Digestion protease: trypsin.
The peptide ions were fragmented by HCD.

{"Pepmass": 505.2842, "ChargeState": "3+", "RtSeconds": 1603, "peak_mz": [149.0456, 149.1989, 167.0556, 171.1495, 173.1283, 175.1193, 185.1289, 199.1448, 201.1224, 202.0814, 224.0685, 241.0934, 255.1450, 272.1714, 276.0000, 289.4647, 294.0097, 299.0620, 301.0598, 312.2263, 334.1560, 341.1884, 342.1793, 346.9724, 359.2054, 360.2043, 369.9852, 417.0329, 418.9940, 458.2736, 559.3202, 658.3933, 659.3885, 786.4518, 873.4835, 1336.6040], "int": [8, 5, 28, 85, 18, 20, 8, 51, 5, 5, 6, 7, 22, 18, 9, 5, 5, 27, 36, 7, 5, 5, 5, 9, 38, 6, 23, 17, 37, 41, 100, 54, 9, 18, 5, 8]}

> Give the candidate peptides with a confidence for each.
VVLASNGSQVTVSPR
Posterior probability: 99%

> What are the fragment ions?
a2	171.1495
int. VT-CO	173.1283
y1	175.1193
int. LA	185.1289
b2	199.1448
int. VT	201.1224
int. SN	202.0814
y2-NH3	255.1450
y2	272.1714
b3	312.2263
y3-H2O	341.1884
y3-NH3	342.1793
y3	359.2054
y4	458.2736
y5	559.3202
y6	658.3933
y7	786.4518
y8	873.4835

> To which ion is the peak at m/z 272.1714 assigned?
The peak at m/z 272.1714 belongs to y2, i.e. the last 2 residues (PR), charge 1+.

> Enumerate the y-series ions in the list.
y1, y2, y3, y4, y5, y6, y7 and y8.

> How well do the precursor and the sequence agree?
From the calculated m/z, 505.2826, an error of +3.1 ppm follows.

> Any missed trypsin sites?
It has none.